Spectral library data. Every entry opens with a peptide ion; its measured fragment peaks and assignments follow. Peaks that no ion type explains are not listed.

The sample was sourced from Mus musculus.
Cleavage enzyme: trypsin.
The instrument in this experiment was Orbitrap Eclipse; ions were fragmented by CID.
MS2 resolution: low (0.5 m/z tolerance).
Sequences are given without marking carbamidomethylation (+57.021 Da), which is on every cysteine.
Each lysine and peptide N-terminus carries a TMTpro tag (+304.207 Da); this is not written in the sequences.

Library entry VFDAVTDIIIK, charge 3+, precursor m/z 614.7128
418.73 145 b5++
451.40 915 y1
452.44 46 y1 isotope
503.95 21 y6++
517.72 100 b7-H2O++
526.89 152 b7++
564.43 614 y2
583.51 740 b8++
639.93 999 b9++
659.52 49 y3-H2O
677.51 263 y3
696.49 898 b10++
737.48 41 b4
790.71 21 y4
836.49 45 b5
1052.64 148 b7
1165.64 35 b8
Chance of being right: 99%